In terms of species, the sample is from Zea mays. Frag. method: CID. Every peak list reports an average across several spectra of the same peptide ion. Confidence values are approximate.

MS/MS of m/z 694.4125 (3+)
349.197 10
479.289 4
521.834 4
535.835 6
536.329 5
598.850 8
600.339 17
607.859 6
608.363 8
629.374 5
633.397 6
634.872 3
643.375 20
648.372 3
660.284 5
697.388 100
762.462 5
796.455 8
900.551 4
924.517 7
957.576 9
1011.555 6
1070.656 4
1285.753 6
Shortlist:
  VVALHLPGLGLSGAVPPGTLGR, probability 90%
Share of listed intensity explained: 90%
Backbone bonds with an ion: 9 of 21
Fragment matches:
y7²⁺: 349.197
b10²⁺: 479.289
b11²⁺: 535.835
b11²⁺ M+1: 536.329
b13-H2O²⁺: 598.850
y6: 600.339
b13²⁺: 607.859
b13²⁺ M+1: 608.363
b6: 633.397
b14²⁺: 643.375
y7: 697.388
y8: 796.455
b9: 900.551
y10: 924.517
b10: 957.576
y11: 1011.555
b11: 1070.656
b14: 1285.753